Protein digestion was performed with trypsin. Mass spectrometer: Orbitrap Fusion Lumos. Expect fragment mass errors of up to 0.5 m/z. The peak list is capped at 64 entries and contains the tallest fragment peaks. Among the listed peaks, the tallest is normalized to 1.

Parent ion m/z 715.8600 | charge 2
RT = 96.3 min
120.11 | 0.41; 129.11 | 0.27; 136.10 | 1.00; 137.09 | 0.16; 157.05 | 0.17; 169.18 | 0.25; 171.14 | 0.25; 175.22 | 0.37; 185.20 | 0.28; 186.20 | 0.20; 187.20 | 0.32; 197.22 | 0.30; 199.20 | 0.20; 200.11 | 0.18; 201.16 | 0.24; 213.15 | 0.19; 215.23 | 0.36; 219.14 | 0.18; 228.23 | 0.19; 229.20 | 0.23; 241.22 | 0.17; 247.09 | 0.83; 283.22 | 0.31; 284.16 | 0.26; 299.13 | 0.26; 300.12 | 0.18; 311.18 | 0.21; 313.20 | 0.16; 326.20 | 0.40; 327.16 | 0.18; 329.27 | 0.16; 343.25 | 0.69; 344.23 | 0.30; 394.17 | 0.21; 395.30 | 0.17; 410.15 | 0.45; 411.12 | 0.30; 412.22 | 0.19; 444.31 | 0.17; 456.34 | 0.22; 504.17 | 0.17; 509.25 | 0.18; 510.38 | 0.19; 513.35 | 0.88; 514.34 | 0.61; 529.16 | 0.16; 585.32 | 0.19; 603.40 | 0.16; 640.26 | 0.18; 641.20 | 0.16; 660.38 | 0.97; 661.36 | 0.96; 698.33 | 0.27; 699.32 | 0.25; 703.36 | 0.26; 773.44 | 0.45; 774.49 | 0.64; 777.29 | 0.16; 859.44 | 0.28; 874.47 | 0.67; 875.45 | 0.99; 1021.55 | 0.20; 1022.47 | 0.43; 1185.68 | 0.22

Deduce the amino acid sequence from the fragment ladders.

The precursor at m/z 715.8600 with charge 2+ has a neutral mass of 1429.705 Da.

Here is the y series, read from the C-terminus and starting from water plus a proton (19.018):
y1 175.22: +156.20 = R
y3 343.25: +168.03 = a gap that could be A + P
y4 456.34: +113.09 = L/I
y5 513.35: +57.01 = G
y6 660.38: +147.03 = F
y7 773.44: +113.06 = L/I
y8 874.47: +101.03 = T
y9 1021.55: +147.08 = F
MH+ exceeds the last y ion by 409.16, corresponding to a gap (residues unknown)

From the N-terminus, the b series, with one proton (1.007) as its origin:
b2 247.09: +246.08 = a gap that could be D + M, or F + V, or M(+15.99) + V
b3 410.15: +163.06 = Y
b ion 1185.68: +775.53 = a gap (residues unknown)
Difference between MH+ less water and the last b ion: 227.02 = a gap that could be A + R, or K/Q + V, or L/I + N

Across the two ladders, b 1185.68 to the complement of y 343.25: 97.21 = P
Across the two ladders, b 1185.68 to the complement of y 175.22: 70.82 = A

Together the steps give <gap 246.08>YFTLFGLPAR, with each open stretch written as its mass. Leu and Ile weigh the same, so both are written L.

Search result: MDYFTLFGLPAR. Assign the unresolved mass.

MD accounts for the 246.08 gap (calc. 246.067).
Whole peptide: calculated 1429.706 Da, measured 1429.705.

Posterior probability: 99%
Peak labels: 175.22 (y1+), 343.25 (y3+), 456.34 (y4+), 513.35 (y5+), 660.38 (y6+), 773.44 (y7+), 874.47 (y8+), 1021.55 (y9+), 247.09 (b2+), 410.15 (b3+), 1185.68 (b10+), 157.05 (y1-H2O+), 228.23 (y2-H2O+), 326.20 (y3-NH3+), 640.26 (b5-H2O+), 219.14 (a2+), 529.16 (a4+), 229.20 (y2-NH3+ or b2-H2O+), 120.11 (imm. F), 136.10 (imm. Y)